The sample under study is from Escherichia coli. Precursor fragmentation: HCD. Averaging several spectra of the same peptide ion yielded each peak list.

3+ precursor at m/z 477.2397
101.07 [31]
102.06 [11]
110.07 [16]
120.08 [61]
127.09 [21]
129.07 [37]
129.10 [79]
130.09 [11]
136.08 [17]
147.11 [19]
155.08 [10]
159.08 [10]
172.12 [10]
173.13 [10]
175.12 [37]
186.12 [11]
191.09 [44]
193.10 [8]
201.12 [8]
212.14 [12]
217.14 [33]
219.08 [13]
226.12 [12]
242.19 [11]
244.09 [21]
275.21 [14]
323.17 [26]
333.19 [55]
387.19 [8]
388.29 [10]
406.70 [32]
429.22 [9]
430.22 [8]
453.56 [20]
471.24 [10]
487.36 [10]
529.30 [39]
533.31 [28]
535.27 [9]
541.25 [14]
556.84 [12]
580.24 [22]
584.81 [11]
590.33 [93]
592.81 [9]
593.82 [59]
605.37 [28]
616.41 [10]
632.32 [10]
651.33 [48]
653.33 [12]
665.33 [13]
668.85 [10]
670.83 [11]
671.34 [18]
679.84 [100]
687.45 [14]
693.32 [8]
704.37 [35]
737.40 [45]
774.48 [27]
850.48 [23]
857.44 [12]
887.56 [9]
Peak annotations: y_1 (175.12), y_3 (333.19), y_5 (533.31), y_6 (590.33), y_7 (737.40), y_8 (850.48), y_11^2+ (593.82), y_12^2+ (651.33), y_13^2+ (679.84), y_13^3+ (453.56), b_2 (129.07), b_3 (244.09), b_6 (580.24), b_7 (693.32), y_11-H2O^2+ (584.81), y_13-H2O^2+ (670.83), a_2 (101.07), a_7 (665.33), precursor-H2O^3+ (471.24), internal GT (159.08), internal SI-CO (173.13), internal GK (186.12), internal SI (201.12), internal KL (242.19), immonium F (120.08), y_13-H2O^2+ 13C (671.34)
Proposed sequence: AGDEGKLFGSIGTR and a sodium ion in place of a proton (+21.982 Da), position not fixed by the fragments
ID confidence: 99%
Could also be: none close
Species: Escherichia coli